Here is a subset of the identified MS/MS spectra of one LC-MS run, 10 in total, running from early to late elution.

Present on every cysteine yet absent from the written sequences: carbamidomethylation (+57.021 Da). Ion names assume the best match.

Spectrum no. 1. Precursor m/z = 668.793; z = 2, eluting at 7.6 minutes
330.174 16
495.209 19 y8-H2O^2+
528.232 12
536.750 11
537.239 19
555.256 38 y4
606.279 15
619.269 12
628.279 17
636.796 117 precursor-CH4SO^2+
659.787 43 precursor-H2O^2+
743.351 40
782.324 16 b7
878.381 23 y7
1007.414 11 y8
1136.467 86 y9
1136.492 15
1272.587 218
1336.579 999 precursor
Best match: TVEEAHDFNM[+15.9949]K, fairly confident
Modifications: oxidation on M10
Molecular formula: C56H85N15O21S
Theoretical neutral mass: 1335.5765 Da
Matched intensity: 78%
Organism: Saccharomyces cerevisiae

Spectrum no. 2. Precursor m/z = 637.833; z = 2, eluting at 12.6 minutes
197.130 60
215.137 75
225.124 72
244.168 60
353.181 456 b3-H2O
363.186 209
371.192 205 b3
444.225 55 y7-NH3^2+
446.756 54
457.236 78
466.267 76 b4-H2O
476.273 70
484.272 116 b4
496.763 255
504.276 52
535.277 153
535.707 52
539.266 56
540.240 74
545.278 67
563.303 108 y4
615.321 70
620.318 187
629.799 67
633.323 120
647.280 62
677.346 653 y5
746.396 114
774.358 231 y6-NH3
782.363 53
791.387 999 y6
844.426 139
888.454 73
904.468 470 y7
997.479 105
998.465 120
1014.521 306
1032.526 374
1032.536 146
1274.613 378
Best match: QELLNNQM[+15.9949]LR, fairly confident
Modifications: oxidation on M8
Molecular formula: C52H91N17O18S
Theoretical neutral mass: 1273.6449 Da
Matched intensity: 48%
Organism: Saccharomyces cerevisiae

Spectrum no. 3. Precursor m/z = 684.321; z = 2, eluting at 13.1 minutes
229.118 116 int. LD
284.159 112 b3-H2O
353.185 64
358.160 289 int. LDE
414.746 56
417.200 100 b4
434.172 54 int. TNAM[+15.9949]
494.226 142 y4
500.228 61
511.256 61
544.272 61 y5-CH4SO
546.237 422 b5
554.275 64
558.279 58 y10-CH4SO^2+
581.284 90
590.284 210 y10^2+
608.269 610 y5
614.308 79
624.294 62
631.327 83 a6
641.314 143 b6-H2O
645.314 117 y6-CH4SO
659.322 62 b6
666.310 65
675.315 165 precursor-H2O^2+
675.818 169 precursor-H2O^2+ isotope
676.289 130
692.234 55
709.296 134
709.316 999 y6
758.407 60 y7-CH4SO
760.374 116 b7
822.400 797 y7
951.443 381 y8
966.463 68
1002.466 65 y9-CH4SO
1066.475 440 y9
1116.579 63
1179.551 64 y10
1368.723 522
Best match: STLDELTNAM[+15.9949]EK, confident
Modifications: oxidation on M10
Molecular formula: C55H94N14O24S
Theoretical neutral mass: 1366.6286 Da
Matched intensity: 79%
Organism: Saccharomyces cerevisiae

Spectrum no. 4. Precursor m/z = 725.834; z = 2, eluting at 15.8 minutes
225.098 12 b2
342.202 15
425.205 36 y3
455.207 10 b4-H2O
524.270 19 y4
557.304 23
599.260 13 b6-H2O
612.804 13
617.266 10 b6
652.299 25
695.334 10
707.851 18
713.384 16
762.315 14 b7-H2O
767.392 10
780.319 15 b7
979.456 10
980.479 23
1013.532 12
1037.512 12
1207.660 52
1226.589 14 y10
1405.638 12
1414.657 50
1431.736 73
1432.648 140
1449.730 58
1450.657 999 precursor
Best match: HSTFGSYFVYDK, fairly confident
Modifications: none
Molecular formula: C69H91N15O20
Theoretical neutral mass: 1449.6565 Da
Matched intensity: 67%
Organism: Saccharomyces cerevisiae

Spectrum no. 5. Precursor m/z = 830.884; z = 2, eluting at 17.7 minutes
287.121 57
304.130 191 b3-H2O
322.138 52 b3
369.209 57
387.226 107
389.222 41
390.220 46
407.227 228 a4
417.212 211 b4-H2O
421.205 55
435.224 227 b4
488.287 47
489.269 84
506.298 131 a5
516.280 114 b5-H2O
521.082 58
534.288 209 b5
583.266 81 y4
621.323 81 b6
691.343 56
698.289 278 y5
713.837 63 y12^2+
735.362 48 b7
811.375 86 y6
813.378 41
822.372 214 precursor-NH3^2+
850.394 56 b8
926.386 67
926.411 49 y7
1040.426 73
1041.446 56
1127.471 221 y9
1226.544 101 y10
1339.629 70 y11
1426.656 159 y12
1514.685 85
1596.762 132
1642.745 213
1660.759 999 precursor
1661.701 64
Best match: FSSIVSNDIDM[+15.9949]NFR, confident
Modifications: oxidation on M11
Molecular formula: C71H109N19O25S
Theoretical neutral mass: 1659.7563 Da
Matched intensity: 74%
Organism: Saccharomyces cerevisiae

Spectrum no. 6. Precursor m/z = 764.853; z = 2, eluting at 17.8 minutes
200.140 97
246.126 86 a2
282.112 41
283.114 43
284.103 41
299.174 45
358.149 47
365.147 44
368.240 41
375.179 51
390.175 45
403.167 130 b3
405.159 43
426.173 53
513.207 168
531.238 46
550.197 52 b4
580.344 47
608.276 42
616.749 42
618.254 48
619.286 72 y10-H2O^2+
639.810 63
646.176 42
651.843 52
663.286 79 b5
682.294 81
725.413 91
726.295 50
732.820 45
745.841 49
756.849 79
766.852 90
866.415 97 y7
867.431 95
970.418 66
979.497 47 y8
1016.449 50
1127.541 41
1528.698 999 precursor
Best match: CLEM[+15.9949]LESDQIFK, fairly confident
Modifications: oxidation on M4
Molecular formula: C65H105N15O23S2
Theoretical neutral mass: 1527.6949 Da
Matched intensity: 45%
Organism: Saccharomyces cerevisiae

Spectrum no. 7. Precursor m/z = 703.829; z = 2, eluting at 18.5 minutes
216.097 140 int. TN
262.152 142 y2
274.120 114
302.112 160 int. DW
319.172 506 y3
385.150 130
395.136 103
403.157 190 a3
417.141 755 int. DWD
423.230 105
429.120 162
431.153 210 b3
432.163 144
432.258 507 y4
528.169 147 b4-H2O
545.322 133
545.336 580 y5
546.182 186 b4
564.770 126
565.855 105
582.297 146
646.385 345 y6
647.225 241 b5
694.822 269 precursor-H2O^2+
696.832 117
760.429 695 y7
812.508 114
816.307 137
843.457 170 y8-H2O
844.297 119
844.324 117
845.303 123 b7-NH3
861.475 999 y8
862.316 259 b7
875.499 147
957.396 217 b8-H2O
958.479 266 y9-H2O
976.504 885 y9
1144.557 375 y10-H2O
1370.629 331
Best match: [+42.0106]-SDWDTNTIIGSR, confident
Modifications: acetylation on the N-terminus
Molecular formula: C59H91N17O23
Theoretical neutral mass: 1405.6474 Da
Matched intensity: 78%
Organism: Saccharomyces cerevisiae

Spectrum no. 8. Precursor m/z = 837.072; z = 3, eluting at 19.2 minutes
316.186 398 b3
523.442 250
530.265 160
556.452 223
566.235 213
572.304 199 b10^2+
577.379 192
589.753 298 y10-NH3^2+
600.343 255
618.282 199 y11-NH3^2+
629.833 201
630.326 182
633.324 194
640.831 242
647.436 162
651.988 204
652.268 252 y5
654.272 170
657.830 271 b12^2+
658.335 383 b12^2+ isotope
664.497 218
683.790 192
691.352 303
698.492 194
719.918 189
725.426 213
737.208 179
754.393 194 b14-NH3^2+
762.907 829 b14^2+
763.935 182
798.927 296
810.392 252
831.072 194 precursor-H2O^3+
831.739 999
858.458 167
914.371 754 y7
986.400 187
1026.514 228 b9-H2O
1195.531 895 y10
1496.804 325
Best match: TLTEGKWEVVNGPLAFDSM[+15.9949]ENR, fairly confident
Modifications: oxidation on M19
Molecular formula: C109H169N29O37S
Theoretical neutral mass: 2508.1955 Da
Matched intensity: 44%
Organism: Saccharomyces cerevisiae

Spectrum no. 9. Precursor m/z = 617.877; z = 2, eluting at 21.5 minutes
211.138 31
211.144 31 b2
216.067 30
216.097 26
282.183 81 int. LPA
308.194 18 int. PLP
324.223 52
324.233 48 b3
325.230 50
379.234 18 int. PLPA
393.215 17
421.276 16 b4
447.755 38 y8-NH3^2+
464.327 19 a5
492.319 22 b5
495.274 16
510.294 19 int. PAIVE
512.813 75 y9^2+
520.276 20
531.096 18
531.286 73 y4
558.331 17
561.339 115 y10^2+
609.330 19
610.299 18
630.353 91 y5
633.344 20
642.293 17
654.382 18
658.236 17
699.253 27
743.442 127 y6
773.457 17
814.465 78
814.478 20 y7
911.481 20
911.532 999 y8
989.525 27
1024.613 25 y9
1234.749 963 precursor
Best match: LPLPAIVEINR, confident
Modifications: none
Molecular formula: C57H99N15O15
Theoretical neutral mass: 1233.7445 Da
Matched intensity: 83%
Organism: Saccharomyces cerevisiae

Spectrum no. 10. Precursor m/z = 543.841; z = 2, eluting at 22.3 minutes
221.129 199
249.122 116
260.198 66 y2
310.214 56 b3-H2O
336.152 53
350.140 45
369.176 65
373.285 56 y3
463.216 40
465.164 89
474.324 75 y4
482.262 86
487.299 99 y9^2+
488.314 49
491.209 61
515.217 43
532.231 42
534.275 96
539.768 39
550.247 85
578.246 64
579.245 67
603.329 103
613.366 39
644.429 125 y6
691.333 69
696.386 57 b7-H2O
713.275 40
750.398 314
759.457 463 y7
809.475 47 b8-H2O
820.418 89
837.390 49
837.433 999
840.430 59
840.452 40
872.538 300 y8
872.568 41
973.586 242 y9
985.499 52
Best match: ITLDVATLIK, confident
Modifications: none
Molecular formula: C50H91N11O15
Theoretical neutral mass: 1085.6696 Da
Matched intensity: 34%
Organism: Saccharomyces cerevisiae

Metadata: Organism(s): Saccharomyces cerevisiae. The sample: strain: BY4741; material: isolated vacuoles; genotype: wild type; time: stationary phase. The proteins were cleaved with trypsin. The spectra were recorded on timsTOF Pro.